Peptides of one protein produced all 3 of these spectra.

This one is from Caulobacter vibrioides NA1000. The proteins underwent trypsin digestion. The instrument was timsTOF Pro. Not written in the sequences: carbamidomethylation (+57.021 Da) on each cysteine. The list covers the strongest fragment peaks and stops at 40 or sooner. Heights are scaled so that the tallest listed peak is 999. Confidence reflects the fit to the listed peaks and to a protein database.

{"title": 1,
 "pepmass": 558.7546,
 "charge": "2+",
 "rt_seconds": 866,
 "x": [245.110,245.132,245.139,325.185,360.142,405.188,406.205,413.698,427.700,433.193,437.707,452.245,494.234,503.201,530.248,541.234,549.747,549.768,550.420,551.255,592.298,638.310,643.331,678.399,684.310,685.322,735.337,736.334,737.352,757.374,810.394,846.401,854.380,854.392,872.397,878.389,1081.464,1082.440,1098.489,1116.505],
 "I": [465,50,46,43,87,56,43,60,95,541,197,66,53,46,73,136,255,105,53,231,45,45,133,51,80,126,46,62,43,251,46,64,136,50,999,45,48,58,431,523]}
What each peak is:
m/z 245.110: y2 +PE
m/z 360.142: y3 +D
m/z 684.310: y6 +PLN
m/z 878.389: y8 +GH
m/z 433.193: b4
m/z 530.248: b5 +P
m/z 643.331: b6 +L
m/z 757.374: b7 +N
m/z 872.397: b8 +D
m/z 854.392: b8-H2O
m/z 427.700: b8-H2O(2+)
m/z 549.747: parent-H2O(2+)
m/z 1116.505: parent
m/z 325.185: internal PLN
Sequences that fit:
#1 HTGHPLNDPE | 0.99

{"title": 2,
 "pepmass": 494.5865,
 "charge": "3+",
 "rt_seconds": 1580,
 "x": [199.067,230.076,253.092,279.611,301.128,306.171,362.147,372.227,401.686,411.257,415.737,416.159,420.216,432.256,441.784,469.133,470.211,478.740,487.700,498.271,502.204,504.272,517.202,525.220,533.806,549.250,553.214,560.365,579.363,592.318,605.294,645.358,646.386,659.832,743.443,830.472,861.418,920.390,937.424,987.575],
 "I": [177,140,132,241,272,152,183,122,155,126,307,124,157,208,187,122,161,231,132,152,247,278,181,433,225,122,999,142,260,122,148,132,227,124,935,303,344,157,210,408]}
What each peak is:
m/z 432.256: y3 +WVK
m/z 646.386: y5 +TI
m/z 743.443: y6 +P
m/z 372.227: y6(2+)
m/z 830.472: y7 +S
m/z 415.737: y7(2+)
m/z 533.806: y9(2+) +HV
m/z 301.128: b2 +YH
m/z 416.159: b3 +D
m/z 553.214: b4 +H
m/z 937.424: b8
m/z 525.220: a4
m/z 253.092: internal HD
m/z 498.271: internal PTIW
Sequences that fit:
#1 YHDHVSPTIWVK | 0.99

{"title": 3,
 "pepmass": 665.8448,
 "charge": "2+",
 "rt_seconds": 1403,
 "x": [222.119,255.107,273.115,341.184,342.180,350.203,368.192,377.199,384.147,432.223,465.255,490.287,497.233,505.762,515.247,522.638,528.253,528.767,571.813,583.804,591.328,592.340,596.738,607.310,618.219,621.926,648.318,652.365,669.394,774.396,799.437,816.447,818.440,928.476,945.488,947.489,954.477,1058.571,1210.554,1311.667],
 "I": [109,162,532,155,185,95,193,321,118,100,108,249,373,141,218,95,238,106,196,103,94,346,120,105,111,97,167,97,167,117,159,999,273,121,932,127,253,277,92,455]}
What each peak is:
m/z 377.199: y3 +TKE
m/z 490.287: y4 +I
m/z 591.328: y5 +T
m/z 816.447: y7 +PQ
m/z 945.488: y8 +E
m/z 1058.571: y9 +I
m/z 273.115: b3 +GNT
m/z 515.247: b5 +IE
m/z 954.477: b9
m/z 928.476: y8-NH3
m/z 255.107: b3-H2O
m/z 368.192: b4-H2O
m/z 497.233: b5-H2O
m/z 583.804: b11-NH3(2+)
m/z 669.394: internal PQTITK
Sequences that fit:
#1 GNTIEPQTITKE | 0.99

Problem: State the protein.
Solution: Isoleucine--tRNA ligase (ileS, Q9AAA5).

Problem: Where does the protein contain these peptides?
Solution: YHDHVSPTIWVK (217-228), HTGHPLNDPE (522-531), GNTIEPQTITKE (648-659).

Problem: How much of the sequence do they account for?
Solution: Coverage: 34 of 969 residues, 4%.